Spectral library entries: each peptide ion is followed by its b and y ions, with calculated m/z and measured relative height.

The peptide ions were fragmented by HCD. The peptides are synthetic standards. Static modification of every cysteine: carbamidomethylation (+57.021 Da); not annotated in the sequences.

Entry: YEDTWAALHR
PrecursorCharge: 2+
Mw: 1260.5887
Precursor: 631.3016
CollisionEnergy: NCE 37
masses: [175.119,293.113,312.178,377.211,408.140,425.262,485.249,496.299,509.188,567.336,753.415,854.463,969.490,1098.533]
heights: [49.7,38.7,24.5,2.1,21.0,19.7,1.6,48.2,6.1,100.0,61.9,43.2,72.4,21.8]
ion: ["y1","b2","y2","y6^2+","b3","y3","y8^2+","y4","b4","y5","y6","y7","y8","y9"]

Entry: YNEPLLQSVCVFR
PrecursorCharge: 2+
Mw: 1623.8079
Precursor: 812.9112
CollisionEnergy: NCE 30
masses: [175.119,278.114,322.187,407.156,421.256,448.226,504.209,504.768,581.286,609.837,617.293,674.358,680.355,730.377,731.380,767.387,858.436,895.445,945.468,1008.530,1044.536,1121.614,1218.666,1347.709,1461.752]
heights: [7.1,50.4,9.6,17.8,5.0,0.7,2.0,1.4,19.2,37.3,3.8,0.9,12.3,4.3,0.5,57.1,2.0,73.8,0.7,51.2,0.5,16.1,100.0,12.0,0.8]
ion: ["y1","b2","y2","b3","y3","y7^2+","b4","y8^2+","y4","y10^2+","b5","y11^2+","y5","b6","y12^2+","y6","b7","y7","b8","y8","b9","y9","y10","y11","y12"]

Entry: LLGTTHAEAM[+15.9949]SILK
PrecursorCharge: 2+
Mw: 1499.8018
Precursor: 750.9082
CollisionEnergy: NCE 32
masses: [147.113,227.175,260.197,284.197,373.281,385.245,460.313,508.266,558.790,564.771,609.313,637.824,678.385,694.366,807.428,823.431,878.465,894.468,1015.524,1041.503,1116.572,1128.535,1241.620,1274.641]
heights: [100.0,41.5,47.9,13.2,7.3,23.3,10.3,35.3,8.5,10.6,11.1,57.4,14.7,50.5,22.5,11.3,46.0,16.4,44.0,16.0,18.2,22.3,10.3,14.9]
ion: ["y1","b2","y2","b3","y3","b4","y4","y9^2+","y10^2+","b11^2+","y11^2+","y12^2+","y6","y13^2+","y7","b8","y8","b9","y9","b10","y10","b11","b12","y12"]

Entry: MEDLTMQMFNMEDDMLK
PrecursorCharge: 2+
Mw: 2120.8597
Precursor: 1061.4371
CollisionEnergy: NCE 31
masses: [147.113,260.197,261.090,376.117,391.237,489.201,506.264,590.249,621.291,721.290,750.334,849.348,881.374,995.417,1142.486,1273.526,1401.585,1532.625,1633.673]
heights: [3.3,6.4,24.5,100.0,7.3,14.4,17.5,19.5,20.8,6.6,14.8,12.7,21.7,43.8,72.8,75.6,52.2,46.5,24.2]
ion: ["y1","y2","b2","b3","y3","b4","y4","b5","y5","b6","y6","b7","y7","y8","y9","y10","y11","y12","y13"]

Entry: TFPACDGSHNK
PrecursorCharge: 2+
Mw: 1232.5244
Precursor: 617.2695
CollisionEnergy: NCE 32
masses: [147.113,249.123,261.156,398.215,409.167,444.685,493.211,542.268,566.746,657.295,817.326,888.363,985.416]
heights: [2.0,11.5,5.4,2.0,3.1,3.1,100.0,8.5,4.0,7.0,21.2,16.2,48.7]
ion: ["y1","b2","y2","y3","y7^2+","y8^2+","y9^2+","y5","y10^2+","y6","y7","y8","y9"]

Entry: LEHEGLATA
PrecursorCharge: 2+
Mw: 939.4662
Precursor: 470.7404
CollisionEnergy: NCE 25
masses: [191.103,243.134,262.140,340.174,375.693,380.193,426.217,432.245,509.235,561.288,566.257,679.341,698.347,750.378,827.389,851.426]
heights: [69.3,4.9,5.5,0.6,4.5,5.5,26.7,0.5,6.2,0.4,7.0,32.9,2.0,100.0,0.8,18.7]
ion: ["y2","b2","y3","b6^2+","b7^2+","b3","b8^2+","y5","b4","y6","b5","b6","y7","b7","y8","b8"]